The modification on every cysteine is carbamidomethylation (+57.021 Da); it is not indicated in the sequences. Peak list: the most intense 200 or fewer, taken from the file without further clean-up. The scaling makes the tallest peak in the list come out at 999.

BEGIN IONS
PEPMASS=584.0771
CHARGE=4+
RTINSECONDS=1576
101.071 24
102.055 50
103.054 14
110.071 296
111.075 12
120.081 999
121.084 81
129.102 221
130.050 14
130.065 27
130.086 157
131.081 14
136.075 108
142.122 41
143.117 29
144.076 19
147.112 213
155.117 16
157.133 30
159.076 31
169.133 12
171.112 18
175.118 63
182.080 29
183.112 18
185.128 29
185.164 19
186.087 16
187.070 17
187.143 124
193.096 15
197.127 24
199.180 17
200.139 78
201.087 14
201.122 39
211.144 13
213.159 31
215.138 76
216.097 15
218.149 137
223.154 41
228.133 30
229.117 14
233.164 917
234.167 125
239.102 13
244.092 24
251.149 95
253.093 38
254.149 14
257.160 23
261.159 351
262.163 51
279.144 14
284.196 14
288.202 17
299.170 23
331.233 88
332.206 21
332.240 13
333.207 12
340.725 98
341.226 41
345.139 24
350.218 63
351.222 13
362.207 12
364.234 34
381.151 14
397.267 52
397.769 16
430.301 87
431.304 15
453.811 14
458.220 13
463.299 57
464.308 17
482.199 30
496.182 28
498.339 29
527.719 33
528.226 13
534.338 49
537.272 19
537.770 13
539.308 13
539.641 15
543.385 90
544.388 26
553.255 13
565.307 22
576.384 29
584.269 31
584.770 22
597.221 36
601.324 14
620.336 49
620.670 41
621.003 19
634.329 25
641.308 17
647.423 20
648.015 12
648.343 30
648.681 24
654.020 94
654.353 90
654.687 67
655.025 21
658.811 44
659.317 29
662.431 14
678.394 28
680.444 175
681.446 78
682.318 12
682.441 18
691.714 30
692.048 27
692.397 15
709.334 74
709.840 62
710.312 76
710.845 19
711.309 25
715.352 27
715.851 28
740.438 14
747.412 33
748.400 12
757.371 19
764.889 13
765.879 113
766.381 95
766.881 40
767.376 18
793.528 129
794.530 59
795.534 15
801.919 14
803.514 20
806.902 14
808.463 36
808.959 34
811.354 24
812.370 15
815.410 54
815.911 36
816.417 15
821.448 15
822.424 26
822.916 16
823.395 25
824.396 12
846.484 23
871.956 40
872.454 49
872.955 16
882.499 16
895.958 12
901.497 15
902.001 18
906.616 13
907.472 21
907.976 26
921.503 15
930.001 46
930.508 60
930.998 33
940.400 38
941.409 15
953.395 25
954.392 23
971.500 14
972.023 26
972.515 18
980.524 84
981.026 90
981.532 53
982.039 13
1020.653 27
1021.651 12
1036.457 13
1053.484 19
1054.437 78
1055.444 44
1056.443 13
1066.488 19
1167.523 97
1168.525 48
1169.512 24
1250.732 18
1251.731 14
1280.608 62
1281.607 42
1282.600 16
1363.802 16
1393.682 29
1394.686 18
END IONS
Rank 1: IFITGGEHDLTENIIHLVLAK
Confidence: 99%
Molecular formula: C107H173N27O31; Monoisotopic mass: 2332.2791 Da; Precursor mass error: +0.1 ppm; Intensity explained: 67%; Bonds covered: 15 of 20; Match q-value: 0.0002
What each peak is: 102.055 is imm E | 110.071 is imm H | 111.075 is imm H M+1 | 120.081 is imm F | 121.084 is imm F M+1 | 129.102 is y1-H2O | 130.086 is y1-NH3 | 131.081 is int TG-CO | 147.112 is y1 | 157.133 is int LA-CO | 159.076 is int TG | 185.128 is int LA | 185.164 is int LV-CO | 187.070 is int GE | 187.143 is int IT-CO | 197.127 is int IT-H2O | 200.139 is y2-H2O | 201.122 is y2-NH3 | 213.159 is int LV | 215.138 is int IT | 216.097 is int TGG | 218.149 is y2 | 223.154 is int IH-CO | 228.133 is int NI | 229.117 is int DL | 233.164 is a2 | 234.167 is a2 M+1 | 244.092 is int EN | 251.149 is int IH | 253.093 is int HD | 261.159 is b2 | 262.163 is b2 M+1 | 284.196 is int VLA | 331.233 is y3 | 332.240 is y3 M+1 | 340.725 is y6++ | 341.226 is y6++ M+1 | 345.139 is int TEN | 350.218 is int HLV | 351.222 is int HLV M+1 | 362.207 is int FIT | 364.234 is int IIH | 381.151 is int GGEH | 397.267 is y7++ | 397.769 is y7++ M+1 | 430.301 is y4 | 431.304 is y4 M+1 | 453.811 is y8++ | 458.220 is int LTEN | 463.299 is int IHLV | 539.308 is y14+++ | 539.641 is y14+++ M+1 | 543.385 is y5 | 544.388 is y5 M+1 | 601.324 is y16+++ | 620.336 is y17+++ | 620.670 is y17+++ M+1 | 621.003 is y17+++ M+2 | 654.020 is y18+++ | 654.353 is y18+++ M+1 | 654.687 is y18+++ M+2 | 655.025 is y18+++ M+3 | 680.444 is y6 | 681.446 is y6 M+1 | 691.714 is y19+++ | 692.048 is y19+++ M+1 | 793.528 is y7 | 794.530 is y7 M+1 | 795.534 is y7 M+2 | 808.463 is y14++ | 808.959 is y14++ M+1 | 895.958 is b16++ | 901.497 is y16++ | 902.001 is y16++ M+1 | 906.616 is y8 | 930.001 is y17++ | 930.508 is y17++ M+1 | 980.524 is y18++ | 981.026 is y18++ M+1 | 981.532 is y18++ M+2 | 982.039 is y18++ M+3 | 1020.653 is y9 | 1021.651 is y9 M+1 | 1250.732 is y11 | 1251.731 is y11 M+1

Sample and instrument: Protease used: trypsin. Note that the data were acquired on Q Exactive HF with HCD fragmentation.